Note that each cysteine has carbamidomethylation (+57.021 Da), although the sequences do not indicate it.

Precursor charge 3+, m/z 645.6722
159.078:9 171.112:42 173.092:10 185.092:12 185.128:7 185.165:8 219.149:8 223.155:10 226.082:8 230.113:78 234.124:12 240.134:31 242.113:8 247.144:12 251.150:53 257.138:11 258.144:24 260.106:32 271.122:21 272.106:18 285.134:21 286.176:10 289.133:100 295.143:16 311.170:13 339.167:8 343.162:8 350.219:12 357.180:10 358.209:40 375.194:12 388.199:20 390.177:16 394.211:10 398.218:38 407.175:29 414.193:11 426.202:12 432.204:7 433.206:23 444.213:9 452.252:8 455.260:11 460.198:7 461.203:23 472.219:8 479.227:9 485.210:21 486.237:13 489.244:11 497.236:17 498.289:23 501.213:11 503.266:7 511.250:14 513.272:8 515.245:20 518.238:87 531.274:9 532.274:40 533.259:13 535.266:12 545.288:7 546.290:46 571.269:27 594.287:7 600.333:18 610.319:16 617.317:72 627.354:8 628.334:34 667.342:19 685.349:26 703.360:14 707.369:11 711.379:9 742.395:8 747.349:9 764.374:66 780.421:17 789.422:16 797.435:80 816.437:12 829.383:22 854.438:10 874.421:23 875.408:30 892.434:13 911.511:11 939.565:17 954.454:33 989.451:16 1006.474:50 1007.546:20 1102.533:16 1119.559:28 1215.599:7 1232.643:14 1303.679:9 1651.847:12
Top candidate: GISATTTALLNQFVCKPN, high
Theoretical neutral mass: 1933.9931 Da | Precursor mass error: +0.8 ppm | Share of listed intensity explained: 36% | Bond coverage: 12 of 17 | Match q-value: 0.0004 | Cleavage: one end was not made by the enzyme
Identified fragments: 518.238 -> y4; 230.113 -> y2; 764.374 -> y6; 1006.474 -> y8; 171.112 -> b2; 358.209 -> y3; 240.134 -> b3-H2O; 875.408 -> y7-NH3; 407.175 -> internal FVC; 1119.559 -> y9; 685.349 -> b8-H2O; 258.144 -> b3; 388.199 -> internal VCK; 390.177 -> internal NQF; 989.451 -> y8-NH3; 1102.533 -> y9-NH3; 1232.643 -> y10; 703.360 -> b8; 892.434 -> y7; 311.170 -> b4-H2O; 816.437 -> b9; 535.266 -> internal FVCK; 501.213 -> y4-NH3; 489.244 -> internal NQFV; 911.511 -> b10-H2O; 286.176 -> internal TAL; 1303.679 -> y11; 531.274 -> b6; 747.349 -> y6-NH3

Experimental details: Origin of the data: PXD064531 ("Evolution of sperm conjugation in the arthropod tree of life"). Recorded for this sample: organism: Cuerna striata; material: spermatostyles (pooled from several males); extract: SDS-PAGE gel slice, in-gel tryptic digest; fraction: gel slice 2. The enzyme used for digestion was trypsin. The data come from Orbitrap Fusion Lumos.